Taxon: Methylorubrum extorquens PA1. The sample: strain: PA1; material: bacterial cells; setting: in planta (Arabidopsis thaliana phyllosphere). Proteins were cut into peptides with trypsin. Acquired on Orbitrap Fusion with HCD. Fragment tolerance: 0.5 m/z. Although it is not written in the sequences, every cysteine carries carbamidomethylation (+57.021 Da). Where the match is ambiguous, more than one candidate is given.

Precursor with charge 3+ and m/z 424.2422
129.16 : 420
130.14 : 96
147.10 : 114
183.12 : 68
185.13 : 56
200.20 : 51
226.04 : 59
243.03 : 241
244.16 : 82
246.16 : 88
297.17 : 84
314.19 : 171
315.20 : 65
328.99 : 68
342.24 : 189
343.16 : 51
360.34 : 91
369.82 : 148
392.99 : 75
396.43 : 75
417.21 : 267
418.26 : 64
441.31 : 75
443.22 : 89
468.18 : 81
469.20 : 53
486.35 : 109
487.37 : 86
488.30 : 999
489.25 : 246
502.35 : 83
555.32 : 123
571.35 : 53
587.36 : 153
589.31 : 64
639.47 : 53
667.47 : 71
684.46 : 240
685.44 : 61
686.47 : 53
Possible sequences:
  IKGAANEVAGNVK - very high
Mods: none | Chemical formula: C54H95N17O18 | Cleavages seen: 8 of 12 | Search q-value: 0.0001 | Organism: Methylorubrum extorquens
Peak labels: y1-H2O at 129.16, y1 at 147.10, y2 at 246.16, y3-H2O or a4 at 342.24, y3 at 360.34, y4 at 417.21, y4 isotope at 418.26, b5 at 441.31, y5 at 488.30, y5 isotope at 489.25, b6 at 555.32, y6 at 587.36, b7 at 684.46, b7 isotope at 685.44